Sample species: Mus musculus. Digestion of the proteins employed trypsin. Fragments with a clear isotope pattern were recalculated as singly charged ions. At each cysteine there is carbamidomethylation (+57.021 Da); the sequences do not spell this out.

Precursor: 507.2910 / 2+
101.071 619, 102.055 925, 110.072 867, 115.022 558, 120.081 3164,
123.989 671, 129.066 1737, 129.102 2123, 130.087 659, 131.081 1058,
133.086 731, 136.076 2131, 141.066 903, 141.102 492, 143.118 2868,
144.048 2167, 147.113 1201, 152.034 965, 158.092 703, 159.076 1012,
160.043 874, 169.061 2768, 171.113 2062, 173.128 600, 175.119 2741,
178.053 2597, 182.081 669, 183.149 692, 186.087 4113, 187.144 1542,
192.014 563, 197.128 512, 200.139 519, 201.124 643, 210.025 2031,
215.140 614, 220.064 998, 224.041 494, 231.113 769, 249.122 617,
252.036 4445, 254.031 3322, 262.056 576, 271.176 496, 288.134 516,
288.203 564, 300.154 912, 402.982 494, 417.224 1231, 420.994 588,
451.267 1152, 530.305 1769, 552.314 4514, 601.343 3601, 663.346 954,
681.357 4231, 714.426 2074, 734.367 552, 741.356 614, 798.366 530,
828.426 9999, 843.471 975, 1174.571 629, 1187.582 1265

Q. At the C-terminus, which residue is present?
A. Arginine, written R.

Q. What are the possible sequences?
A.
* GLEIAINQR, almost certain

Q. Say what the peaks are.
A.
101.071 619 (immonium Q), 102.055 925 (immonium E), 110.072 867 (?), 115.022 558 (?), 120.081 3164 (?),
123.989 671 (?), 129.066 1737 (?), 129.102 2123 (?), 130.087 659 (?), 131.081 1058 (?),
133.086 731 (?), 136.076 2131 (?), 141.066 903 (?), 141.102 492 (?), 143.118 2868 (a2),
144.048 2167 (?), 147.113 1201 (?), 152.034 965 (?), 158.092 703 (y1-NH3), 159.076 1012 (?),
160.043 874 (?), 169.061 2768 (?), 171.113 2062 (b2), 173.128 600 (?), 175.119 2741 (y1),
178.053 2597 (?), 182.081 669 (?), 183.149 692 (?), 186.087 4113 (?), 187.144 1542 (?),
192.014 563 (?), 197.128 512 (?), 200.139 519 (?), 201.124 643 (?), 210.025 2031 (?),
215.140 614 (?), 220.064 998 (?), 224.041 494 (?), 231.113 769 (?), 249.122 617 (?),
252.036 4445 (?), 254.031 3322 (?), 262.056 576 (?), 271.176 496 (?), 288.134 516 (?),
288.203 564 (?), 300.154 912 (b3), 402.982 494 (?), 417.224 1231 (y3), 420.994 588 (?),
451.267 1152 (?), 530.305 1769 (y4), 552.314 4514 (?), 601.343 3601 (y5), 663.346 954 (?),
681.357 4231 (?), 714.426 2074 (y6), 734.367 552 (?), 741.356 614 (?), 798.366 530 (?),
828.426 9999 (?), 843.471 975 (y7), 1174.571 629 (?), 1187.582 1265 (?)

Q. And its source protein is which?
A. Adenosine deaminase domain-containing protein 1 (Adad1, Q5SUE7), residues 468 to 476.

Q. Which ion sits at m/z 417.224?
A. Assignment for m/z 417.224: y3, i.e. the last 3 residues (NQR), charge 1+.